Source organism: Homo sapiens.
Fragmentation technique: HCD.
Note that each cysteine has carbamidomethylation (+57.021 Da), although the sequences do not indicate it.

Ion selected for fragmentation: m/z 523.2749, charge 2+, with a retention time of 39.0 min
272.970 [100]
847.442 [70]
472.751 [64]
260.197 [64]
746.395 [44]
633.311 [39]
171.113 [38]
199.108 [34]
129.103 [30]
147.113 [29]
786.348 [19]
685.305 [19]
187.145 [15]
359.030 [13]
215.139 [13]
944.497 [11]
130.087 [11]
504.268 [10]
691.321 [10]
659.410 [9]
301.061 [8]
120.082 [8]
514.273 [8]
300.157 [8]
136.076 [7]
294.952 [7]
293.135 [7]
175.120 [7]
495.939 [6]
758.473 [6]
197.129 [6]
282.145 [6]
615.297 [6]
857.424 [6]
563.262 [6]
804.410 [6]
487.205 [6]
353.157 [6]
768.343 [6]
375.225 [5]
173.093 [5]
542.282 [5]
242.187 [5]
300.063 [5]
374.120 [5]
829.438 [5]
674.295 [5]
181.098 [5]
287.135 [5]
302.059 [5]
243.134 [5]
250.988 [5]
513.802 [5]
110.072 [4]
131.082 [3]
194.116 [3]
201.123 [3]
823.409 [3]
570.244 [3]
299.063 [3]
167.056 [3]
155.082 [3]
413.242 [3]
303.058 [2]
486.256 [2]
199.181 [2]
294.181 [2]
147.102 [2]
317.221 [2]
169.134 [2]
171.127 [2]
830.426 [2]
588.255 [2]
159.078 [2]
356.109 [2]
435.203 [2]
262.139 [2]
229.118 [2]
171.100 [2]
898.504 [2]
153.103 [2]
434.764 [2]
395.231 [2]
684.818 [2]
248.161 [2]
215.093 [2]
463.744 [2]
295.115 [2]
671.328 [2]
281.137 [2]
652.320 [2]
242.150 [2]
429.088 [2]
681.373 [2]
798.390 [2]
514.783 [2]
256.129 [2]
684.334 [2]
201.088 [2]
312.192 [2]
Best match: TPTLEEDLK (high, 99%)
Mods: none; Elemental formula: C45H76N10O18; Theoretical neutral mass: 1044.5339 Da; Error: +1.3 ppm; Matched intensity: 65%; Cleavages seen: 8 of 8; Protein: Triacylglycerol hydrolase DDHD2 (DDHD2, O94830); Protein positions: 387-395; Protein's organism: Homo sapiens; Measured neutral mass: 1044.535 Da
Ions assigned:
147.11	y1
260.20	y2
375.23	y3
504.27	y4
633.31	y5
746.40	y6
847.44	y7
944.50	y8
472.75	y8(2+)
199.11	b2
300.16	b3
413.24	b4
542.28	b5
671.33	b6
786.35	b7
129.10	y1-18
130.09	y1-17
242.19	y2-18
486.26	y4-18
615.30	y5-18
829.44	y7-18
463.74	y8-18(2+)
181.10	b2-18
282.15	b3-18
395.23	b4-18
768.34	b7-18
171.11	a2
514.27	prec-18(2+)
187.15	internal-TL-28
197.13	internal-TL-18
201.12	internal-DL-28
215.14	internal-TL
229.12	internal-DL
243.13	internal-LE
294.18	internal-PTL-18
312.19	internal-PTL
356.11	internal-EED-18
374.12	internal-EED
487.21	internal-LEED
685.31	internal-PTLEED